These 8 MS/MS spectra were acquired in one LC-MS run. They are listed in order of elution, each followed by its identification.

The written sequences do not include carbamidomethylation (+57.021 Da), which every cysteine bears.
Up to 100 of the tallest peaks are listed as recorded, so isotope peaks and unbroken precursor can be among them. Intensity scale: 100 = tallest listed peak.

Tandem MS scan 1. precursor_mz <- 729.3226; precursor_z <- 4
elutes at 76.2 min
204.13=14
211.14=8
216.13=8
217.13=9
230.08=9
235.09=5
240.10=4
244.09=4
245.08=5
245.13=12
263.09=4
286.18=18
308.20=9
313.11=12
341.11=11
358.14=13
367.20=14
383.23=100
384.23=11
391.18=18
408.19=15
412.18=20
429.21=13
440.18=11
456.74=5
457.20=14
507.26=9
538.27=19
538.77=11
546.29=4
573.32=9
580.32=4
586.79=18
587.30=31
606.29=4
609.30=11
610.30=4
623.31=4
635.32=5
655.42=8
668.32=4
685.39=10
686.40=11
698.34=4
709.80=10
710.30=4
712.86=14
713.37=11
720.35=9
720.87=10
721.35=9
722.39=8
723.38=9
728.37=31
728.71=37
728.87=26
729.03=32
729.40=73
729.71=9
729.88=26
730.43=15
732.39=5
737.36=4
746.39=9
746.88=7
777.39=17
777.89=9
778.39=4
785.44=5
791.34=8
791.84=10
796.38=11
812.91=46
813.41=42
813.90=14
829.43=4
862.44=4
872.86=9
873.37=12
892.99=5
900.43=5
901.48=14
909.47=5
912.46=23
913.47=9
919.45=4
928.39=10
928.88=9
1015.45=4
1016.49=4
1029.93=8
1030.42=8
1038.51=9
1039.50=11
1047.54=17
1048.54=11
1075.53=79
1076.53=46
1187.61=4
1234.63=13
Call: SKPFYVMGEQYYCKDDYQNQYGK via the M+3 peak
Probability: 0.90
Other contenders: none close
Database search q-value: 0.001
Protein's organism: Nematostella vectensis
Neutral mass: 2913.261 Da (M+3 peak)
Assignments: [(204.13, "y2"), (367.20, "y3"), (609.30, "y5"), (737.36, "y6"), (900.43, "y7"), (1015.45, "y8"), (709.80, "y11²⁺"), (791.34, "y12²⁺"), (872.86, "y13²⁺"), (1029.93, "y16²⁺"), (216.13, "b2"), (623.31, "b5"), (722.39, "b6"), (1039.50, "b9"), (928.39, "y14-NH3²⁺"), (606.29, "b5-NH3"), (610.30, "y5 iso1"), (710.30, "y11²⁺ iso1"), (723.38, "b6 iso1"), (791.84, "y12²⁺ iso1"), (873.37, "y13²⁺ iso1"), (928.88, "y14-NH3²⁺ iso1")]

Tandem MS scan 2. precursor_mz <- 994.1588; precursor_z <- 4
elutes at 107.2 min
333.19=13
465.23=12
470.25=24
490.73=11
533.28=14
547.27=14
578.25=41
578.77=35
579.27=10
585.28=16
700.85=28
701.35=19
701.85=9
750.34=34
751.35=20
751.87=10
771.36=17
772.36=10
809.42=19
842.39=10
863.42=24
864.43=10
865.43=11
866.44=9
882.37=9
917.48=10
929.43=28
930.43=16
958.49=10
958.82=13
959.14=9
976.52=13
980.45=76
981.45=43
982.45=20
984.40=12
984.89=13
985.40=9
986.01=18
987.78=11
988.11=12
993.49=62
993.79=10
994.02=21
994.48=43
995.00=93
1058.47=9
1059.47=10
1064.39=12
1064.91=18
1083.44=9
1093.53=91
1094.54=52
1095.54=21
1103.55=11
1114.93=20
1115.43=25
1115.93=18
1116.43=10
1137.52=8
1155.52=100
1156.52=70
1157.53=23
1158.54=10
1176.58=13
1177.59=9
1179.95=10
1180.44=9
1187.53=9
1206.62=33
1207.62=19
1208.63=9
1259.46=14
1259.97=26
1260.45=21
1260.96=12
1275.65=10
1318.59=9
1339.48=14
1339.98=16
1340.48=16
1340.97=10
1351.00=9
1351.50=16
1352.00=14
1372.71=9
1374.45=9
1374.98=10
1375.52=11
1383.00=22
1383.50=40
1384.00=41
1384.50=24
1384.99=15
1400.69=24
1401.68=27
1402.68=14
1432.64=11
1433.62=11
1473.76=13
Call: VMPHISAEDLLSCCETCGM[Oxidation]GCNGGYPESAWDHWK via the M+3 peak
Probability: 0.95
Other contenders: VMPHISAEDLLSCCETCGM[Oxidation]GCN[Deamidated]GGYPESAWDHWK via the M+2 peak - 0.05
The extra dalton could be deamidation or an isotope peak.
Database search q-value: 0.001
Protein's organism: Nematostella vectensis
Neutral mass: 3972.606 Da (M+3 peak)
Assignments (first sequence): [(333.19, "y2"), (470.25, "y3"), (585.28, "y4"), (771.36, "y5"), (842.39, "y6"), (929.43, "y7"), (1058.47, "y8"), (1155.52, "y9"), (1318.59, "y10"), (1432.64, "y12"), (882.37, "y15²⁺"), (984.40, "y17²⁺"), (1114.93, "y19²⁺"), (1259.46, "y21²⁺"), (1339.48, "y22²⁺"), (1383.00, "y23²⁺"), (465.23, "b4"), (865.43, "b8"), (980.45, "b9"), (490.73, "b9²⁺"), (1093.53, "b10"), (547.27, "b10²⁺"), (1206.62, "b11"), (1137.52, "y9-H2O"), (1351.00, "y23-CH4SO²⁺"), (1275.65, "b12-H2O"), (772.36, "y5 iso1"), (930.43, "y7 iso1"), (981.45, "b9 iso1"), (982.45, "b9 iso2"), (1059.47, "y8 iso1"), (1094.54, "b10 iso1"), (1095.54, "b10 iso2"), (1115.43, "y19²⁺ iso1"), (1115.93, "y19²⁺ iso2"), (1116.43, "y19²⁺ iso3"), (1156.52, "y9 iso1"), (1157.53, "y9 iso2"), (1207.62, "b11 iso1"), (1208.63, "b11 iso2"), (1259.97, "y21²⁺ iso1"), (1339.98, "y22²⁺ iso1"), (1340.48, "y22²⁺ iso2"), (1340.97, "y22²⁺ iso3"), (1351.50, "y23-CH4SO²⁺ iso1"), (1352.00, "y23-CH4SO²⁺ iso2"), (1383.50, "y23²⁺ iso1"), (1384.00, "y23²⁺ iso2"), (1384.50, "y23²⁺ iso3")]

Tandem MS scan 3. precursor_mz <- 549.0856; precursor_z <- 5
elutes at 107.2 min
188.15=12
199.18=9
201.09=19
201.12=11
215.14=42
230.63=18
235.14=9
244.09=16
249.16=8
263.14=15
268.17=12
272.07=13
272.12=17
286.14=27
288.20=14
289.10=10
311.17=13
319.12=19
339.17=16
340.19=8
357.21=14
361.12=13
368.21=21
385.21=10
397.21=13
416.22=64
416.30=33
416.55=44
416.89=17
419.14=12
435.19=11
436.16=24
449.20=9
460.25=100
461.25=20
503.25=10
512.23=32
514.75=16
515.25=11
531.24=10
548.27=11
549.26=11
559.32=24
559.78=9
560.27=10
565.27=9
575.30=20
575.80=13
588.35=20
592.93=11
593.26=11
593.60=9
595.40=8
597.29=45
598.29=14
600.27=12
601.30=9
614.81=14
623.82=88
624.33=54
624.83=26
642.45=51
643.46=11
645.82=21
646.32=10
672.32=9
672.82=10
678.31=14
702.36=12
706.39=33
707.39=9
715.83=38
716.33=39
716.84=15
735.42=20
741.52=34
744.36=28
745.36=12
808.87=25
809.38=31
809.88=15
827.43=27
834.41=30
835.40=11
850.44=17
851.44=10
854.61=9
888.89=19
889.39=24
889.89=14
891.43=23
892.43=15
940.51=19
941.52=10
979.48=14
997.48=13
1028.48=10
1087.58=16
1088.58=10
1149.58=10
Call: IGDVYPVGHTADVGIPGLEDFGDLRK via the M+1 peak
Probability: 0.90
Other contenders: none close
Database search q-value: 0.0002
Protein's organism: Nematostella vectensis
Neutral mass: 2740.392 Da (M+1 peak)
Assignments: [(416.30, "y3"), (588.35, "y5"), (735.42, "y6"), (368.21, "y6²⁺"), (850.44, "y7"), (979.48, "y8"), (1149.58, "y10"), (575.30, "y10²⁺"), (623.82, "y11²⁺"), (416.22, "y11³⁺"), (286.14, "b3"), (385.21, "b4"), (614.81, "y11-H2O²⁺"), (357.21, "a4"), (268.17, "int. GIP"), (272.12, "int. GDV"), (397.21, "int. PGLE"), (435.19, "int. GDVY"), (512.23, "int. PGLED"), (416.55, "y11³⁺ iso1"), (416.89, "y11³⁺ iso2"), (575.80, "y10²⁺ iso1"), (624.33, "y11²⁺ iso1"), (624.83, "y11²⁺ iso2"), (851.44, "y7 iso1")]

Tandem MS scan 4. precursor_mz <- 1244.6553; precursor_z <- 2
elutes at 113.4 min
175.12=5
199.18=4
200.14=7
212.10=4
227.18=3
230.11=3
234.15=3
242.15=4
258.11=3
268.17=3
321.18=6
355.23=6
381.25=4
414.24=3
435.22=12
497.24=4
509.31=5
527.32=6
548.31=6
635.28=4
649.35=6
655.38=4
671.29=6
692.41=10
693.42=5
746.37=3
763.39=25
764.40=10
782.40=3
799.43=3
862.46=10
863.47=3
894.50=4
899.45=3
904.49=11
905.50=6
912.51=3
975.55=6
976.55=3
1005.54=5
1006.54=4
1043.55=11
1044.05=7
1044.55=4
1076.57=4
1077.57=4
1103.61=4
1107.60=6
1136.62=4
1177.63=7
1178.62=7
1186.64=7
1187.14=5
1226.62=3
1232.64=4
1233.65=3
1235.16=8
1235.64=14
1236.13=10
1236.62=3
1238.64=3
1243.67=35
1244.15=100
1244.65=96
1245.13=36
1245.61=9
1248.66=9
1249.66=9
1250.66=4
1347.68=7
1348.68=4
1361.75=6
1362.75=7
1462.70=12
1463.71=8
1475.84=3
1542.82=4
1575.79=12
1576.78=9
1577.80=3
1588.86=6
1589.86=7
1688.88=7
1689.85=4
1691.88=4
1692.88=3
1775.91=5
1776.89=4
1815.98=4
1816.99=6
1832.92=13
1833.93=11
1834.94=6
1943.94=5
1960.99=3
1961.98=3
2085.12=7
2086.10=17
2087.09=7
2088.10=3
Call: LLQTAQGSLLDDEQLVNTLNSSK via the M+1 peak
Probability: 0.99
Other contenders: none close
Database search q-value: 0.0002
Protein's organism: Nematostella vectensis
Neutral mass: 2487.296 Da (M+1 peak)
Assignments: [(234.15, "y2"), (321.18, "y3"), (435.22, "y4"), (548.31, "y5"), (649.35, "y6"), (763.39, "y7"), (862.46, "y8"), (975.55, "y9"), (1103.61, "y10"), (1232.64, "y11"), (1347.68, "y12"), (1462.70, "y13"), (1575.79, "y14"), (1688.88, "y15"), (1775.91, "y16"), (1832.92, "y17"), (1960.99, "y18"), (227.18, "b2"), (355.23, "b3"), (527.32, "b5"), (655.38, "b6"), (799.43, "b8"), (912.51, "b9"), (746.37, "y7-NH3"), (1943.94, "y18-NH3"), (509.31, "b5-H2O"), (782.40, "b8-NH3"), (894.50, "b9-H2O"), (1238.64, "b12-NH3"), (199.18, "a2"), (1235.16, "parent-H2O²⁺"), (1235.64, "parent-NH3²⁺"), (1244.15, "parent²⁺"), (212.10, "int. QT-H2O"), (230.11, "int. QT"), (242.15, "int. LQ"), (258.11, "int. EQ"), (414.24, "int. LQTA"), (764.40, "y7 iso1"), (863.47, "y8 iso1"), (976.55, "y9 iso1"), (1233.65, "y11 iso1"), (1236.13, "parent-NH3²⁺ iso1"), (1244.65, "parent²⁺ iso1"), (1348.68, "y12 iso1"), (1463.71, "y13 iso1"), (1576.78, "y14 iso1"), (1577.80, "y14 iso2"), (1833.93, "y17 iso1"), (1834.94, "y17 iso2"), (1961.98, "y18 iso1")]

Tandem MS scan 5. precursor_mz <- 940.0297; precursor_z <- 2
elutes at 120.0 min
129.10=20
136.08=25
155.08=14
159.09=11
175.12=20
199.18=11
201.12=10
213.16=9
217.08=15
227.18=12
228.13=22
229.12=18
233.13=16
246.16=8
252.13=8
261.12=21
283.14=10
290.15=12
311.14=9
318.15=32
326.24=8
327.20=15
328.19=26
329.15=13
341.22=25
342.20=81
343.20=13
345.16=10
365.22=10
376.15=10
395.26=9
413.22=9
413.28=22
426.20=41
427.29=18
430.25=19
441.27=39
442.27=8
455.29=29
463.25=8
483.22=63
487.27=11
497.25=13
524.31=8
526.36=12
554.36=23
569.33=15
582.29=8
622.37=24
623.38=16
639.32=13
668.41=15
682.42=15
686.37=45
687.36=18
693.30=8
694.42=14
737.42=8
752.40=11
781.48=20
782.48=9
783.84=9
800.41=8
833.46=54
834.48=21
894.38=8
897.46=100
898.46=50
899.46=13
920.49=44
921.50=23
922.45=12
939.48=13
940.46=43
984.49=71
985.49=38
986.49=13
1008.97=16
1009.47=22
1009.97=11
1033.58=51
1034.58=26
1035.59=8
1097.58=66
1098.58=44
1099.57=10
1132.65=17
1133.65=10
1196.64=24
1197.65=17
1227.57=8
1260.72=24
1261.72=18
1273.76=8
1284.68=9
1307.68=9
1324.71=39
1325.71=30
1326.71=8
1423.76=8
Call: LLDLVQVLSPNPPVM[Oxidation]AR via the M+1 peak
Probability: 0.90
Other contenders: LLDLVQVLSPNPP[Oxidation]VMAR via the M+1 peak - 0.05
The peaks do not settle the modification site.
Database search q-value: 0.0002
Protein's organism: Nematostella vectensis
Neutral mass: 1878.045 Da (M+1 peak)
Assignments (first sequence): [(175.12, "y1"), (246.16, "y2"), (686.37, "y6"), (800.41, "y7"), (897.46, "y8"), (984.49, "y9"), (1097.58, "y10"), (1196.64, "y11"), (1324.71, "y12"), (1423.76, "y13"), (227.18, "b2"), (342.20, "b3"), (455.29, "b4"), (554.36, "b5"), (682.42, "b6"), (781.48, "b7"), (622.37, "y6-CH4SO"), (833.46, "y8-CH4SO"), (920.49, "y9-CH4SO"), (1033.58, "y10-CH4SO"), (1132.65, "y11-CH4SO"), (1307.68, "y12-NH3"), (199.18, "a2"), (427.29, "a4"), (526.36, "a5"), (327.20, "int. VQV"), (328.19, "int. DLV"), (341.22, "int. LVQ"), (441.27, "int. LDLV"), (343.20, "b3 iso1"), (442.27, "int. LDLV iso1"), (687.36, "y6 iso1"), (782.48, "b7 iso1"), (898.46, "y8 iso1"), (899.46, "y8 iso2"), (921.50, "y9-CH4SO iso1"), (985.49, "y9 iso1"), (986.49, "y9 iso2"), (1034.58, "y10-CH4SO iso1"), (1035.59, "y10-CH4SO iso2"), (1098.58, "y10 iso1"), (1133.65, "y11-CH4SO iso1"), (1197.65, "y11 iso1"), (1325.71, "y12 iso1"), (1326.71, "y12 iso2")]

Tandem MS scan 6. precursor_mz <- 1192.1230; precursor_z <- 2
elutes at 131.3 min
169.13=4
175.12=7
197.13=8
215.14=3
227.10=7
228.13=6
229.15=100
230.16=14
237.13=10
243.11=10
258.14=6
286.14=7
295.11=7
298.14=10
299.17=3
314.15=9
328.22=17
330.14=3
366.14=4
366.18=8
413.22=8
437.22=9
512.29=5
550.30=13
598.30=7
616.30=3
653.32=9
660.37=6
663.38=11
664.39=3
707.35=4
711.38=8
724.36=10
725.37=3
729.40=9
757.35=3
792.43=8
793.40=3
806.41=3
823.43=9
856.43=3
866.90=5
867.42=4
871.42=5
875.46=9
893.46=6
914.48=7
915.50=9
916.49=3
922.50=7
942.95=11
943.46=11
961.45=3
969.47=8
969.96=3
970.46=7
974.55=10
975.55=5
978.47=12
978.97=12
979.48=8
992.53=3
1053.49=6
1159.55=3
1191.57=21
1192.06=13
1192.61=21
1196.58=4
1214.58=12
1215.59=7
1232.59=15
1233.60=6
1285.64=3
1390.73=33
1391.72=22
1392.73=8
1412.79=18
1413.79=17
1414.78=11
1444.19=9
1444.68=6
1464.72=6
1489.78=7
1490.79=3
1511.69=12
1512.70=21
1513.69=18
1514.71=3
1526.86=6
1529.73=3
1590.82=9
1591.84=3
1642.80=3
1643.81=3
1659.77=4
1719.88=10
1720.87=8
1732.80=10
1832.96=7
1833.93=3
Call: VHEALLETVPLLQEITEYER via the M+1 peak
Probability: 0.90
Other contenders: none close
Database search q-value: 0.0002
Protein's organism: Nematostella vectensis
Neutral mass: 2382.231 Da (M+1 peak)
Assignments: [(175.12, "y1"), (1390.73, "y11"), (1489.78, "y12"), (1590.82, "y13"), (1719.88, "y14"), (1832.96, "y15"), (237.13, "b2"), (366.18, "b3"), (437.22, "b4"), (550.30, "b5"), (663.38, "b6"), (792.43, "b7"), (893.46, "b8"), (992.53, "b9"), (875.46, "b8-H2O"), (1490.79, "y12 iso1")]

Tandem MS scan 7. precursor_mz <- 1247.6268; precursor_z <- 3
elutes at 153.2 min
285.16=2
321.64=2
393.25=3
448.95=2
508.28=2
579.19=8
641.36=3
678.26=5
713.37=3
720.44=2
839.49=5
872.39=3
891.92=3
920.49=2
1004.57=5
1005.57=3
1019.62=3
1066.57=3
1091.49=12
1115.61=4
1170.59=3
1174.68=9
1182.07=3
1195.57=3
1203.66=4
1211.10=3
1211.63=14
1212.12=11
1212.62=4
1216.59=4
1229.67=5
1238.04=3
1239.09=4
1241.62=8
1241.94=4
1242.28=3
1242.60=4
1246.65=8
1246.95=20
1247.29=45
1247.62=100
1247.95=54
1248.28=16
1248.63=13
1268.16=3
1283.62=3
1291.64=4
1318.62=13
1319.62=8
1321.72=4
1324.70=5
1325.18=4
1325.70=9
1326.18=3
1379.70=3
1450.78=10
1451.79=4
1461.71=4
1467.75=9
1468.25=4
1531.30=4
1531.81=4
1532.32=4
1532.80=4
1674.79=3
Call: MSCEAVKDAVGGLPGMEDVDKVEFGLGQVLVDFVK via the M+2 peak
Probability: 0.90
Other contenders: none close
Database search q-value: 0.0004
Protein's organism: Nematostella vectensis
Neutral mass: 3739.859 Da (M+2 peak)
Assignments: [(393.25, "y3"), (508.28, "y4"), (720.44, "y6"), (1004.57, "y9"), (1174.68, "y11"), (1450.78, "y13"), (839.49, "y15²⁺"), (1211.10, "y22²⁺"), (1324.70, "y25²⁺"), (1531.30, "y29²⁺"), (579.19, "b5"), (678.26, "b6"), (1091.49, "b10"), (1318.62, "b13"), (1246.95, "parent³⁺"), (1005.57, "y9 iso1"), (1247.29, "parent³⁺ iso1"), (1247.62, "parent³⁺ iso2"), (1247.95, "parent³⁺ iso3"), (1319.62, "b13 iso1"), (1451.79, "y13 iso1"), (1531.81, "y29²⁺ iso1"), (1532.32, "y29²⁺ iso2")]

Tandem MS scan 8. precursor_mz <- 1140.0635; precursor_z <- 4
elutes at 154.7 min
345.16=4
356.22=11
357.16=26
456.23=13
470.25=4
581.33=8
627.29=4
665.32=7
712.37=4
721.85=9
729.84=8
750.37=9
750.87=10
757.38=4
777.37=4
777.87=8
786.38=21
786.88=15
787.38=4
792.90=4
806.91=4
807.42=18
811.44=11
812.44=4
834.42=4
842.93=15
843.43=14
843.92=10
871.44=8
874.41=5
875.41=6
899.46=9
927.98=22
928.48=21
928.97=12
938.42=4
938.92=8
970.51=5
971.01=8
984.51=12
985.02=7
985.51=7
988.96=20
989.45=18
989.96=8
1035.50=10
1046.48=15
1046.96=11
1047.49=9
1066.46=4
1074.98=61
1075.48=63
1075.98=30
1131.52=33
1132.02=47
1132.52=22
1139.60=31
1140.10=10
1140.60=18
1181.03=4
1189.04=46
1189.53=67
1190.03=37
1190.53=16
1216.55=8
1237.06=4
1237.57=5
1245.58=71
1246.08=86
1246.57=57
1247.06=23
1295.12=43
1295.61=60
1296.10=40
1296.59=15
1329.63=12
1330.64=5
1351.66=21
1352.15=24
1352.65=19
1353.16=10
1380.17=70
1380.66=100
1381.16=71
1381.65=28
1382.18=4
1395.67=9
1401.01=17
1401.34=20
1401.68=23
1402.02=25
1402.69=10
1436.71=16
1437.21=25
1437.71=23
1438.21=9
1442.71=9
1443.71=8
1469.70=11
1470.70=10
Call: EILPMQVGNKTECALLGLVLDLGDTYQDYRDNNPESTFVK via the M+1 peak
Probability: 0.99
Other contenders: none close
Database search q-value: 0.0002
Protein's organism: Nematostella vectensis
Neutral mass: 4556.225 Da (M+1 peak)
Assignments: [(581.33, "y5"), (807.42, "y7"), (1035.50, "y9"), (1469.70, "y12"), (938.42, "y15²⁺"), (988.96, "y16²⁺"), (1046.48, "y17²⁺"), (1074.98, "y18²⁺"), (1131.52, "y19²⁺"), (1189.04, "y20²⁺"), (1245.58, "y21²⁺"), (1295.12, "y22²⁺"), (1351.66, "y23²⁺"), (1380.17, "y24²⁺"), (1436.71, "y25²⁺"), (1401.01, "y37³⁺"), (356.22, "b3"), (712.37, "b6"), (811.44, "b7"), (750.87, "b13²⁺"), (786.38, "b14²⁺"), (842.93, "b15²⁺"), (899.46, "b16²⁺"), (927.98, "b17²⁺"), (984.51, "b18²⁺"), (1066.46, "y18-NH3²⁺"), (777.37, "b14-H2O²⁺"), (777.87, "b14-NH3²⁺"), (345.16, "int. CAL"), (357.16, "int. PMQ"), (456.23, "int. PMQV"), (470.25, "int. LPMQ"), (627.29, "int. PMQVGN"), (786.88, "b14²⁺ iso1"), (787.38, "b14²⁺ iso2"), (812.44, "b7 iso1"), (843.43, "b15²⁺ iso1"), (843.92, "b15²⁺ iso2"), (928.48, "b17²⁺ iso1"), (928.97, "b17²⁺ iso2"), (938.92, "y15²⁺ iso1"), (985.02, "b18²⁺ iso1"), (1075.48, "y18²⁺ iso1"), (1075.98, "y18²⁺ iso2"), (1132.02, "y19²⁺ iso1"), (1132.52, "y19²⁺ iso2"), (1189.53, "y20²⁺ iso1"), (1190.03, "y20²⁺ iso2"), (1190.53, "y20²⁺ iso3"), (1246.08, "y21²⁺ iso1"), (1246.57, "y21²⁺ iso2"), (1247.06, "y21²⁺ iso3"), (1352.15, "y23²⁺ iso1"), (1352.65, "y23²⁺ iso2"), (1353.16, "y23²⁺ iso3"), (1380.66, "y24²⁺ iso1"), (1381.16, "y24²⁺ iso2"), (1381.65, "y24²⁺ iso3"), (1401.34, "y37³⁺ iso1"), (1401.68, "y37³⁺ iso2"), (1402.02, "y37³⁺ iso3"), (1437.21, "y25²⁺ iso1"), (1437.71, "y25²⁺ iso2"), (1438.21, "y25²⁺ iso3"), (1470.70, "y12 iso1")]

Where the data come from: Organism(s): Nematostella vectensis. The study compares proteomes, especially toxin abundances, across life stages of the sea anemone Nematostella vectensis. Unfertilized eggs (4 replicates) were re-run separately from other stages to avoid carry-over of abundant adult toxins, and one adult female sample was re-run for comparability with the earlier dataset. Proteolysis: trypsin. Tandem mass spectra were obtained on Q Exactive by means of HCD fragmentation.